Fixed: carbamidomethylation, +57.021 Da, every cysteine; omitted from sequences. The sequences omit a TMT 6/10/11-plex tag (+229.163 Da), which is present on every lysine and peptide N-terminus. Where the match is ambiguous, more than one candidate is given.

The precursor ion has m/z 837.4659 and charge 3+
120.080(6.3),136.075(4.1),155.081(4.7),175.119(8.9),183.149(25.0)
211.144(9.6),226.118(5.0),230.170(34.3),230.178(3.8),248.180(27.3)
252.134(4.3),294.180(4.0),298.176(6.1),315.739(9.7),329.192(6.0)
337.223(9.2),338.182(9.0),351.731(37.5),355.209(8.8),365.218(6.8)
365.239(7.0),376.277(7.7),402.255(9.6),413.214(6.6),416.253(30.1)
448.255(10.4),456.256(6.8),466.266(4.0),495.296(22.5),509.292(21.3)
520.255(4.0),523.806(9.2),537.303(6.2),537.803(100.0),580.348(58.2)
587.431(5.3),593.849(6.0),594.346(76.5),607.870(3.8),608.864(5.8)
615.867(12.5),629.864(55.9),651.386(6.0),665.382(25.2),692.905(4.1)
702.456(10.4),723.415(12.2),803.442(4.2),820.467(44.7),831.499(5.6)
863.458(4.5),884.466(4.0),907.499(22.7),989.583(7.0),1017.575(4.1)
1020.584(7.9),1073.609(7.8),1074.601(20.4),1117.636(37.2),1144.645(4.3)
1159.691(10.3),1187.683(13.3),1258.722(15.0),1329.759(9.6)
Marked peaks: b5(2+) = 537.80, b6(2+) = 594.35, b7(2+) = 629.86, y8-CH4SO = 820.47, b2(2+) = 351.73, y11-CH4SO = 1117.64, intact tag = 230.17, b3(2+) = 416.25, b8(2+) = 665.38, internal-PI-CO = 183.15, y9-CH4SO = 907.50, b4(2+) = 509.29, b5 = 1074.60, b7 = 1258.72, b6 = 1187.68, y7-CH4SO = 723.42, b2 = 702.46, a6 = 1159.69, internal-PI = 211.14, b8 = 1329.76, y1 = 175.12, y3-CH4SO = 355.21, y10-CH4SO = 1020.58, a4 = 989.58, y4-CH4SO = 456.26, internal-PGPL = 365.22, internal-PIS = 298.18, b3 = 831.50, b1 = 587.43, internal-PG = 155.08, internal-PGP = 252.13, b4 = 1017.58, internal-PGPLT = 466.27, y4 = 520.26, y8 = 884.47
Candidate peptides:
1) KDEWGLAAPISPGPLTPM(+15.99)R (prob. 99%)
Mods: oxidation on M18; Molecular formula: C108[13C]8H186N26[15N]2O31S; Monoisotopic mass: 2509.3769 Da; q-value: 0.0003; Protein: Microtubule-associated protein 2 (Map2, P15146); Position in protein: 275-293; Taxon: Rattus norvegicus; Neutral mass: 2509.376 Da; Stretches of unproven order: P9-S11, P12-L15, T16-M18

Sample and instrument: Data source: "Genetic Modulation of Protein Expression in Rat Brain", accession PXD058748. The sample was prepared from Rattus norvegicus. Experimental condition: material: whole brain. Proteolysis: trypsin. The mass spectrometer used was Orbitrap Fusion, with HCD as the fragmentation method.